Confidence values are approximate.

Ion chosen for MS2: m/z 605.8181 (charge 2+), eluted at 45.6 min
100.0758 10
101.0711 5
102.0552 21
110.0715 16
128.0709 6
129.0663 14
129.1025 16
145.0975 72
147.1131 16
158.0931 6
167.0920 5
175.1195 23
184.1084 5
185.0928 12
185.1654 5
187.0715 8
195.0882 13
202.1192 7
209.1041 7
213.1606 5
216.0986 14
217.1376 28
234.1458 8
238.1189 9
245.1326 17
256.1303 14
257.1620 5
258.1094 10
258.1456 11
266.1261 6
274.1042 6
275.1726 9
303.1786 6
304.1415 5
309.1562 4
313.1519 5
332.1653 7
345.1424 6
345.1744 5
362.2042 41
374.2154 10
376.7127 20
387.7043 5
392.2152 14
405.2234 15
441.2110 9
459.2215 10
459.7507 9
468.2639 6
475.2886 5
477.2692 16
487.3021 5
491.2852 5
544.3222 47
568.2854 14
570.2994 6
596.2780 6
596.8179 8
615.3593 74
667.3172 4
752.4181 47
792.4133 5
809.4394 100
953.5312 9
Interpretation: none found
Measured neutral mass: 1209.622 Da

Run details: Cleaved with trypsin. How were the spectra acquired? On orbitrap, using HCD.